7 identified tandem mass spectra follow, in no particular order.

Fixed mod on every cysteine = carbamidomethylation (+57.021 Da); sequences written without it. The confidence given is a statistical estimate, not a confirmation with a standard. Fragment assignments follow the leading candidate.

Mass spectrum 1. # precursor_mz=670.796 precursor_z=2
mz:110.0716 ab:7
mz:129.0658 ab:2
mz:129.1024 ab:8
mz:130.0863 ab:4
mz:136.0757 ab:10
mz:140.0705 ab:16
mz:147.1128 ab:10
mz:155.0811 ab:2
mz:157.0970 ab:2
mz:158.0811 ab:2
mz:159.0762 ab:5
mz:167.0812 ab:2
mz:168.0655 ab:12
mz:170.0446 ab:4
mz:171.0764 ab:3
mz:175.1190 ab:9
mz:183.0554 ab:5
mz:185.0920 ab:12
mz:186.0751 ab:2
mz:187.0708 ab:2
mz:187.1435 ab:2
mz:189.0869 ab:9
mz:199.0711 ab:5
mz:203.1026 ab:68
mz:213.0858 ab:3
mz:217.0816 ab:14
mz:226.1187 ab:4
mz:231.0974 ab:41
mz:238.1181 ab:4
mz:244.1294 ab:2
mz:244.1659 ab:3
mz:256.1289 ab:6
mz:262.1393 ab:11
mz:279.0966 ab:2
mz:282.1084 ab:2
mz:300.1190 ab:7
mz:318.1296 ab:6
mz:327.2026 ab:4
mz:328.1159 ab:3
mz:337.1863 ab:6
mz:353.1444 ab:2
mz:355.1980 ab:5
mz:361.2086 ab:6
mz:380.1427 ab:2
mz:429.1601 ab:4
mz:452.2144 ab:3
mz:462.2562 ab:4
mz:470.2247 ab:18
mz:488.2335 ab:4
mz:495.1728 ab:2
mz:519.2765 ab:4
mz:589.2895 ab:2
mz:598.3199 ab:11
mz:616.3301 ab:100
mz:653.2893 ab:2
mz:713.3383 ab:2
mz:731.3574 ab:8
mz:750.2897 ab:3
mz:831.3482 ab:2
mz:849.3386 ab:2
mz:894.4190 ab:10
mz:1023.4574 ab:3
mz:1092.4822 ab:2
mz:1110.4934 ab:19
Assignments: 147.1128 y(1)+ +K, 262.1393 y(2)+ +D, 361.2086 y(3)+ +V, 462.2562 y(4)+ +T, 519.2765 y(5)+ +G, 616.3301 y(6)+ +P, 731.3574 y(7)+ +D, 894.4190 y(8)+ +Y, 1023.4574 y(9)+ +E, 1110.4934 y(10)+ +S, 231.0974 b(2)+ +TE, 318.1296 b(3)+ +S, 129.1024 y(1)-H2O+, 130.0863 y(1)-NH3+, 244.1294 y(2)-H2O+, 598.3199 y(6)-H2O+, 1092.4822 y(10)-H2O+, 213.0858 b(2)-H2O+, 300.1190 b(3)-H2O+, 429.1601 b(4)-H2O+, 203.1026 a(2)+, 155.0811 internal-PG, 159.0762 internal-GT, 189.0869 internal-ES-CO, 199.0711 internal-ES-H2O, 217.0816 internal-ES, 238.1181 internal-PGT-H2O, 256.1289 internal-PGT, 279.0966 internal-YD, 355.1980 internal-PGTV, 380.1427 internal-SEY, 470.2247 internal-PGTVD, 495.1728 internal-SEYD, 136.0757 imm. Y
Assignment: TESEYDPGTVDK 0.99

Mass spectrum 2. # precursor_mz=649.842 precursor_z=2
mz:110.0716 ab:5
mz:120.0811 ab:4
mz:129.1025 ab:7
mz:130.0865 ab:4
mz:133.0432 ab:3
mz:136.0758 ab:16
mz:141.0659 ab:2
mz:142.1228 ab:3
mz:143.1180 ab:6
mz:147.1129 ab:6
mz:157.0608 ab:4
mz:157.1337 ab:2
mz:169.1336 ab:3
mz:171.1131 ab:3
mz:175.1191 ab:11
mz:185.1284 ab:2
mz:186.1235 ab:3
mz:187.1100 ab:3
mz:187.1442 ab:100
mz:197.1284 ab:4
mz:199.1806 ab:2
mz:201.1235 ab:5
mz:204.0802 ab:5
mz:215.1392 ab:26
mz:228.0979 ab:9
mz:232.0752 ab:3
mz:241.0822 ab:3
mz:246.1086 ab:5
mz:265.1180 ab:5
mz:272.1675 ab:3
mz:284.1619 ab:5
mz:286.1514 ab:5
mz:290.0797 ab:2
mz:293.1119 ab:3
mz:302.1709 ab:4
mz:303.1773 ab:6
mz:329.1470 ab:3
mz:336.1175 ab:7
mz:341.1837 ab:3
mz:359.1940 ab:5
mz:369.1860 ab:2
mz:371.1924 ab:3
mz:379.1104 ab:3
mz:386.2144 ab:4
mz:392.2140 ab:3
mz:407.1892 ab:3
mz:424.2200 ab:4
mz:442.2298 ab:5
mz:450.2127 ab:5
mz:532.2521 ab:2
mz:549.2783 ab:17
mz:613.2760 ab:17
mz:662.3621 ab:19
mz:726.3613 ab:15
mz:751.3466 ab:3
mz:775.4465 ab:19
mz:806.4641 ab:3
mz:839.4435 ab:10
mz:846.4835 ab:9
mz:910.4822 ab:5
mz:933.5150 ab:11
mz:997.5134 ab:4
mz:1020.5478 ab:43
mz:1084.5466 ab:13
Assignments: 175.1191 y(1)+ +R, 303.1773 y(2)+ +Q, 450.2127 y(3)+ +M(ox), 613.2760 y(4)+ +Y, 726.3613 y(5)+ +L, 839.4435 y(6)+ +L, 910.4822 y(7)+ +A, 997.5134 y(8)+ +S, 1084.5466 y(9)+ +S, 215.1392 b(2)+ +TL, 302.1709 b(3)+ +S, 286.1514 y(2)-NH3+, 386.2144 y(3)-CH4SO+, 549.2783 y(4)-CH4SO+, 662.3621 y(5)-CH4SO+, 775.4465 y(6)-CH4SO+, 846.4835 y(7)-CH4SO+, 933.5150 y(8)-CH4SO+, 1020.5478 y(9)-CH4SO+, 197.1284 b(2)-H2O+, 284.1619 b(3)-H2O+, 371.1924 b(4)-H2O+, 442.2298 b(5)-H2O+, 187.1442 a(2)+, 157.1337 internal-AL-CO, 185.1284 internal-AL, 201.1235 internal-LS, 228.0979 internal-SSA-H2O, 246.1086 internal-SSA, 359.1940 internal-LSSA, 136.0758 imm. Y
Assignment: TLSSALLYM(ox)QR 0.99

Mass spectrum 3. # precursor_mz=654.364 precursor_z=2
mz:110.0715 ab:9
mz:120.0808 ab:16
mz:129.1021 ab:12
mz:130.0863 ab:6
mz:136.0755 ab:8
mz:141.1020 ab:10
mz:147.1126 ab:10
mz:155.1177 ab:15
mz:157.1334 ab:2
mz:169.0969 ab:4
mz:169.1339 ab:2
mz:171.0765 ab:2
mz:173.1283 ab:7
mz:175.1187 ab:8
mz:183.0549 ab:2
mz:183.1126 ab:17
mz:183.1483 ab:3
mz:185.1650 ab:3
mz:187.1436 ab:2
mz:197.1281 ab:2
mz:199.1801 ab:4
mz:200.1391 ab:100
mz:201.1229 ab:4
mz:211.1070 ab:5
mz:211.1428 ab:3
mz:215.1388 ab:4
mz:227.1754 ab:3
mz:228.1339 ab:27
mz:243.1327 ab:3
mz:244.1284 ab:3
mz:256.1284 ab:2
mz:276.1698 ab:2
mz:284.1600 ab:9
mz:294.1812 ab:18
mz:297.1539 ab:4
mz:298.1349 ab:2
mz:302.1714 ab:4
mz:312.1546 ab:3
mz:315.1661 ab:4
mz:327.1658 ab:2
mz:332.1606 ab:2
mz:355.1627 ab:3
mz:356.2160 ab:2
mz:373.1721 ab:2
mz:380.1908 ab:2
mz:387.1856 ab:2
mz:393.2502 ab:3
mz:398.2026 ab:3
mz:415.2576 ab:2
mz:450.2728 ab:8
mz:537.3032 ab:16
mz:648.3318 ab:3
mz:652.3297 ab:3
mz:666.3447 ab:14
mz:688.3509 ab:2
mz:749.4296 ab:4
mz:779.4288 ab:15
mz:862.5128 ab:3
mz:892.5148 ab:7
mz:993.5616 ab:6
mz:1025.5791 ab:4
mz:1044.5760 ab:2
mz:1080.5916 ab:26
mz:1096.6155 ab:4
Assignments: 147.1126 y(1)+ +K, 294.1812 y(2)+ +F, 393.2502 y(3)+ +V, 450.2728 y(4)+ +G, 537.3032 y(5)+ +S, 666.3447 y(6)+ +E, 779.4288 y(7)+ +I, 892.5148 y(8)+ +L, 993.5616 y(9)+ +T, 1080.5916 y(10)+ +S, 228.1339 b(2)+ +NI, 315.1661 b(3)+ +S, 129.1021 y(1)-H2O+, 130.0863 y(1)-NH3+, 276.1698 y(2)-H2O+, 648.3318 y(6)-H2O+, 211.1070 b(2)-NH3+, 297.1539 b(3)-H2O+, 398.2026 b(4)-H2O+, 200.1391 a(2)+, 173.1283 internal-IS-CO, 183.1126 internal-IS-H2O, 187.1436 internal-TL-CO, 197.1281 internal-TL-H2O, 199.1801 internal-LI-CO, 201.1229 internal-IS, 215.1388 internal-TL, 227.1754 internal-LI, 243.1327 internal-IE, 244.1284 internal-SGV, 284.1600 internal-IST-H2O, 302.1714 internal-IST, 356.2160 internal-LIE, 373.1721 internal-ESGV, 387.1856 internal-IESG, 415.2576 internal-ISTL, 120.0808 imm. F
Assignment: NISTLIESGVFK 0.99

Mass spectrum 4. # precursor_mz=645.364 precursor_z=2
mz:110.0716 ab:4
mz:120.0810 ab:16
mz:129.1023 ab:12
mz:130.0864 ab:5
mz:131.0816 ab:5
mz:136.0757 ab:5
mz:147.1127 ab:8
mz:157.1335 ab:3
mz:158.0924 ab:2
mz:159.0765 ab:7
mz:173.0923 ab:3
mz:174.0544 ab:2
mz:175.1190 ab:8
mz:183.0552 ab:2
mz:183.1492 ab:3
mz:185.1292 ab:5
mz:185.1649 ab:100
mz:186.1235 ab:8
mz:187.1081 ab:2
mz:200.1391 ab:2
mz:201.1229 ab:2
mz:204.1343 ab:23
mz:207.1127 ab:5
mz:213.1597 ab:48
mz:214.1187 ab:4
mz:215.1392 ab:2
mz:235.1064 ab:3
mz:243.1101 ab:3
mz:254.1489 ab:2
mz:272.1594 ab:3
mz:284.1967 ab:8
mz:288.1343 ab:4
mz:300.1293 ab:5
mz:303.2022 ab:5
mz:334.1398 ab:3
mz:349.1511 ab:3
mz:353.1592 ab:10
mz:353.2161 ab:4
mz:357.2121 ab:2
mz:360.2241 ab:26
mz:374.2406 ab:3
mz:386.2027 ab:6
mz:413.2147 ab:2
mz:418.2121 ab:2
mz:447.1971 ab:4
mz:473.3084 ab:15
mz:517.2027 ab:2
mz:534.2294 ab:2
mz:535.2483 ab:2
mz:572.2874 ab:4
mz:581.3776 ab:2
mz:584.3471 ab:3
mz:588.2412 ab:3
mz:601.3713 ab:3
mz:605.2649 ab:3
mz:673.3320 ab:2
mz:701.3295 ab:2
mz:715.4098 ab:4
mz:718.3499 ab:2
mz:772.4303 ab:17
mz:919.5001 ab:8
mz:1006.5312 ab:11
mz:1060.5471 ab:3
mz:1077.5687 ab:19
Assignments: 147.1127 y(1)+ +K, 204.1343 y(2)+ +G, 303.2022 y(3)+ +V, 360.2241 y(4)+ +G, 473.3084 y(5)+ +I, 601.3713 y(6)+ +Q, 715.4098 y(7)+ +N, 772.4303 y(8)+ +G, 919.5001 y(9)+ +F, 1006.5312 y(10)+ +S, 1077.5687 y(11)+ +A, 213.1597 b(2)+ +VI, 284.1967 b(3)+ +A, 129.1023 y(1)-H2O+, 130.0864 y(1)-NH3+, 186.1235 y(2)-H2O+, 187.1081 y(2)-NH3+, 1060.5471 y(11)-NH3+, 353.2161 b(4)-H2O+, 185.1649 a(2)+, 131.0816 internal-AS-CO, 157.1335 internal-IA-CO, 159.0765 internal-AS, 185.1292 internal-IA, 207.1127 internal-SF-CO, 214.1187 internal-GVG, 235.1064 internal-SF, 243.1101 internal-NQ, 254.1489 internal-IAS-H2O, 272.1594 internal-IAS, 300.1293 internal-GNQ, 413.2147 internal-GNQI, 447.1971 internal-FGNQ, 120.0810 imm. F
Assignment: VIASFGNQIGVGK 0.99

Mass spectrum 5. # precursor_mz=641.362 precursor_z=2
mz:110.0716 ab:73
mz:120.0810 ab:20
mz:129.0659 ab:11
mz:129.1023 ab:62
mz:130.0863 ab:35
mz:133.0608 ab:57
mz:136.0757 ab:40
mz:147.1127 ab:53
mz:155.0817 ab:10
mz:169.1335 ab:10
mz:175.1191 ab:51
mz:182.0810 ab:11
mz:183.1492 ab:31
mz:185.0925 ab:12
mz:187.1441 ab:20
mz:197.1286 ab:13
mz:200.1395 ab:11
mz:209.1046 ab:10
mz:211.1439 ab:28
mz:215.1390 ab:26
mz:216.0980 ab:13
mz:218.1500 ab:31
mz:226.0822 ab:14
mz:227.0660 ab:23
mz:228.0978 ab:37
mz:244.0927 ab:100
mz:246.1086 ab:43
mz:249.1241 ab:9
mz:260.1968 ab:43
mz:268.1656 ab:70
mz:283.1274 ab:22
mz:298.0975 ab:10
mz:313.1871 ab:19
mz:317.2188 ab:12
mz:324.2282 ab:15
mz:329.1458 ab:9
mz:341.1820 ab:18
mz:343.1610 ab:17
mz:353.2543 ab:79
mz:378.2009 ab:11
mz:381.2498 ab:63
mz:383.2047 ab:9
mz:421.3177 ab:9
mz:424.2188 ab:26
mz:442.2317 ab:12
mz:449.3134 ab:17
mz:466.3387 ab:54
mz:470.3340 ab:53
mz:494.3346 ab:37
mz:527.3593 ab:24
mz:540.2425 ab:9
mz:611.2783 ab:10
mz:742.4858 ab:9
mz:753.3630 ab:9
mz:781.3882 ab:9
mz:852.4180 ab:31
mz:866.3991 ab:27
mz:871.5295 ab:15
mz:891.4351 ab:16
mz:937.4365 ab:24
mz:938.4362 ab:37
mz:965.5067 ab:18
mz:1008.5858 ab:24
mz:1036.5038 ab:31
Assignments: 147.1127 y(1)+ +K, 218.1500 y(2)+ +A, 317.2188 y(3)+ +V, 742.4858 y(8)+, 871.5295 y(9)+ +E, 1008.5858 y(10)+ +H, 540.2425 b(5)+, 611.2783 b(6)+ +A, 781.3882 b(8)+ +LG, 852.4180 b(9)+ +A, 965.5067 b(10)+ +L, 129.1023 y(1)-H2O+, 130.0863 y(1)-NH3+, 200.1395 y(2)-H2O+, 185.0925 b(2)-H2O+, 110.0716 imm. H
Assignment: TTAHEALGALVAK 0.99

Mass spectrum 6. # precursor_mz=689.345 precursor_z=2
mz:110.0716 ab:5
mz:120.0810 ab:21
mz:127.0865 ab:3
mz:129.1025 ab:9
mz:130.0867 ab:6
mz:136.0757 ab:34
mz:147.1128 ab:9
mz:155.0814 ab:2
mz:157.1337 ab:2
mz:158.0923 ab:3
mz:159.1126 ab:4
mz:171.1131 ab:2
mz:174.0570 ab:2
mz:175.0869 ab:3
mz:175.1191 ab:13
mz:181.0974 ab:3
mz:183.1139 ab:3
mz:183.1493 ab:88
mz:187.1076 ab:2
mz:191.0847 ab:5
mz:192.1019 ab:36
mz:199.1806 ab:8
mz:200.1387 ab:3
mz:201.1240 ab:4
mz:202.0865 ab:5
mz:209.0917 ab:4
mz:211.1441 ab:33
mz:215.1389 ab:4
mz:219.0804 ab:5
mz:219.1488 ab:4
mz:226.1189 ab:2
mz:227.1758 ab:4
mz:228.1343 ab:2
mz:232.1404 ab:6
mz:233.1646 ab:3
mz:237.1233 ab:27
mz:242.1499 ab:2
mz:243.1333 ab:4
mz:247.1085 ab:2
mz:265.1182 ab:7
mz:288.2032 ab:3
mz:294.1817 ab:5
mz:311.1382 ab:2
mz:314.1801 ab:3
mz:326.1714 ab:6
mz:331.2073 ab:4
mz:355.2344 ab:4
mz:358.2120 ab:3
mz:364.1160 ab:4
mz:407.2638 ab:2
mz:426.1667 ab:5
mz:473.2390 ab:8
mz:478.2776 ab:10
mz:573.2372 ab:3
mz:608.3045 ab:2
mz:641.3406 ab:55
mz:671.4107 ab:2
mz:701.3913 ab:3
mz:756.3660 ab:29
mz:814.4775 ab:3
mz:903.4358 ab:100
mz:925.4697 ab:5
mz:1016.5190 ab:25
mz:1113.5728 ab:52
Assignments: 175.1191 y(1)+ +R, 232.1404 y(2)+ +G, 331.2073 y(3)+ +V, 478.2776 y(4)+ +F, 641.3406 y(5)+ +Y, 756.3660 y(6)+ +D, 903.4358 y(7)+ +F, 1016.5190 y(8)+ +I, 1113.5728 y(9)+ +P, 265.1182 b(2)+ +YT, 158.0923 y(1)-NH3+, 314.1801 y(3)-NH3+, 247.1085 b(2)-H2O+, 237.1233 a(2)+, 183.1493 internal-PI-CO, 211.1441 internal-PI, 311.1382 internal-YF, 358.2120 internal-PIF, 426.1667 internal-FDY, 473.2390 internal-PIFD, 573.2372 internal-FDYF, 120.0810 imm. F, 136.0757 imm. Y
Assignment: YTPIFDYFVGR 0.99

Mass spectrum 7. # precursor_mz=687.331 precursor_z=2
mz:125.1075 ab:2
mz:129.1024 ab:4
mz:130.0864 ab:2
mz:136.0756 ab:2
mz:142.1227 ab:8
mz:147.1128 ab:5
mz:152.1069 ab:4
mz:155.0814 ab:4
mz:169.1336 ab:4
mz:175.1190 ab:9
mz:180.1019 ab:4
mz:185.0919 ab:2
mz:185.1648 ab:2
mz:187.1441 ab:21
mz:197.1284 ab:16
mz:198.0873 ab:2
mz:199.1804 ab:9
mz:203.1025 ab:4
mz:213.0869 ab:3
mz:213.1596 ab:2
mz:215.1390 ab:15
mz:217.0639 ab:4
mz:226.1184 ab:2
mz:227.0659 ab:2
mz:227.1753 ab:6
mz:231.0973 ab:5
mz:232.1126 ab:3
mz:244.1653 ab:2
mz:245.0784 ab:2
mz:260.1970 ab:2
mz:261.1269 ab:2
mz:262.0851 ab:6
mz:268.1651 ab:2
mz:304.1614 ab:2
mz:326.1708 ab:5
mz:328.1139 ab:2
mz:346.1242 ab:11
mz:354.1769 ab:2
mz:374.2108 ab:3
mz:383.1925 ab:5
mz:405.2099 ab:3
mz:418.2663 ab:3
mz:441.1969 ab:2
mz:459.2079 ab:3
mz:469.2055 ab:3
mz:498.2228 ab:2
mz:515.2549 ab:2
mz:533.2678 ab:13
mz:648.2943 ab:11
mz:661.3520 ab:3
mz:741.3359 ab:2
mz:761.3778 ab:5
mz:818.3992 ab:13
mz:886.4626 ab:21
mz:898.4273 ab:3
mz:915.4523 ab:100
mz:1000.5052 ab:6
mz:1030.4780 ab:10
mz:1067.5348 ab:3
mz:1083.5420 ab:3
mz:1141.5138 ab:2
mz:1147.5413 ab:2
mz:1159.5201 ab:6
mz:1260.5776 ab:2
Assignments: 175.1190 y(1)+ +R, 304.1614 y(2)+ +E, 405.2099 y(3)+ +T, 533.2678 y(4)+ +Q, 648.2943 y(5)+ +D, 761.3778 y(6)+ +L, 818.3992 y(7)+ +G, 915.4523 y(8)+ +P, 1030.4780 y(9)+ +D, 1159.5201 y(10)+ +E, 1260.5776 y(11)+ +T, 215.1390 b(2)+ +LT, 459.2079 b(4)+ +ED, 515.2549 y(4)-H2O+, 898.4273 y(8)-NH3+, 1141.5138 y(10)-H2O+, 197.1284 b(2)-H2O+, 326.1708 b(3)-H2O+, 441.1969 b(4)-H2O+, 187.1441 a(2)+, 155.0814 internal-PG, 185.0919 internal-DP-CO, 203.1025 internal-TE-CO, 213.0869 internal-DP, 227.0659 internal-ED-H2O, 231.0973 internal-TE, 245.0784 internal-ED, 268.1651 internal-PGL, 328.1139 internal-TED-H2O, 346.1242 internal-TED, 383.1925 internal-DPGL
Assignment: LTEDPGLDQTER 0.99

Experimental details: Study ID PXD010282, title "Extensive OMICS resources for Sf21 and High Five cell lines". Species listed for the study: Spodoptera frugiperda and Trichoplusia ni. Digestion was done with trypsin. These are deconvoluted peaks, so an ion of higher charge, the precursor included, can appear at its 1+ m/z.